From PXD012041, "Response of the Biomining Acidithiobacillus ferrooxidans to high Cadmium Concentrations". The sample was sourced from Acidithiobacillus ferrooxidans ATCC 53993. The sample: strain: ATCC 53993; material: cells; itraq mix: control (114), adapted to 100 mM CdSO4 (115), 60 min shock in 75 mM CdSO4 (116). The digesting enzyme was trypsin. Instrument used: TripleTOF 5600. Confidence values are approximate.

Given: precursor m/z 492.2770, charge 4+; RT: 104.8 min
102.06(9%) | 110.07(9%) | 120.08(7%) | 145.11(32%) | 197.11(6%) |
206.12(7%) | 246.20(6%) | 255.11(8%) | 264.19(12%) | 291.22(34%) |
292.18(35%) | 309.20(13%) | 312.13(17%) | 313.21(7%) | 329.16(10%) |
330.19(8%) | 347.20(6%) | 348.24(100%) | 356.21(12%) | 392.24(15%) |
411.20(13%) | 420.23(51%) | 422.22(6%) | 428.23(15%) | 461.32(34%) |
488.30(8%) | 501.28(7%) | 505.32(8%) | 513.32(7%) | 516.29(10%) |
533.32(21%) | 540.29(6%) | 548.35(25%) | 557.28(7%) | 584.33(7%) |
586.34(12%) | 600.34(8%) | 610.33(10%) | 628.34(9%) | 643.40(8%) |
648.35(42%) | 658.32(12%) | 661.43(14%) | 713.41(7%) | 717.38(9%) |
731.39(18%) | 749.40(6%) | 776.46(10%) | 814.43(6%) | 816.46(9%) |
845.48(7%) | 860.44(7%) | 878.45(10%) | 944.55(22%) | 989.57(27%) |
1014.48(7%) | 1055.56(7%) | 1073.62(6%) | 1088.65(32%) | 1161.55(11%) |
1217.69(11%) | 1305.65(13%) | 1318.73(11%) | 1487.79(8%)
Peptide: (itraq4)-FQLDTEVGRDISLGK(itraq4) (confidence 0.99)
Mods: an iTRAQ 4-plex tag on the N-terminus and an iTRAQ 4-plex tag on K15 | Mass error: +0.7 ppm | Explained intensity: 67% | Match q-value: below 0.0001
Peaks accounted for: Imm-F (120.08), whole tag (145.11), a1 (264.19), y1 (291.22), b1 (292.18), y2 (348.24), a2 (392.24), b2 (420.23), int. VGRD (428.23), y3 (461.32), a3 (505.32), y13+++ (516.29), b3 (533.32), y4 (548.35), y10-H2O++ (600.34), b4 (648.35), y5 (661.43), y12++ (717.38), b5-H2O (731.39), b5 (749.40), y6 (776.46), b6-H2O (860.44), b6 (878.45), y8 (989.57), y9 (1088.65), y10 (1217.69), b10 (1305.65), y11 (1318.73), b12-H2O (1487.79)